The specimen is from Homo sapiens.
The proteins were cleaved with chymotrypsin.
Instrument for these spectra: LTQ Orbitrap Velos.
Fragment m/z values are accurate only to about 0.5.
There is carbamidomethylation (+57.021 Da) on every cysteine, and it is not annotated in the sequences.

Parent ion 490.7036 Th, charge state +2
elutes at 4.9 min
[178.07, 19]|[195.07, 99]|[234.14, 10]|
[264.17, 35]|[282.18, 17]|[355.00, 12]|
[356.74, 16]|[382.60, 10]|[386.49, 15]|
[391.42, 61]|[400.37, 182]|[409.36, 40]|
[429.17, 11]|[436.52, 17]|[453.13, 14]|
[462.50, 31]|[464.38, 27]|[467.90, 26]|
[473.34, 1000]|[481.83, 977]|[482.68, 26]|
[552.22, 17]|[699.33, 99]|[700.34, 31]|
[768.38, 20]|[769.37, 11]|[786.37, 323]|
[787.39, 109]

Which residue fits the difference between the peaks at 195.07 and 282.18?
Measured gap 87.11 versus residue mass 87.03: a match to serine (S).

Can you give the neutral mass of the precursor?
Using (m/z − 1.00728) × 2, the mass is 979.393 Da.

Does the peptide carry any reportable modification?
None to report.

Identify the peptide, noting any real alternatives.
  GHSNRCSY (confidence 99%)

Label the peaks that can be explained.
b2+ at 195.07; b3-H2O+ at 264.17; b3+ at 282.18; b7++ at 400.37; y3+ at 429.17; y7++ at 462.50; precursor-H2O++ at 481.83; y5+ at 699.33; y5+ iso1 at 700.34; y6-H2O+ at 768.38; y6+ at 786.37; y6+ iso1 at 787.39

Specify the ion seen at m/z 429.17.
m/z 429.17 corresponds to y3+, i.e. the last 3 residues (CSY), charge 1+.

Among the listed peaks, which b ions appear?
b2, b3 and b7.

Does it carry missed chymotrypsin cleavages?
There are none.

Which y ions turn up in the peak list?
y3, y5, y6 and y7.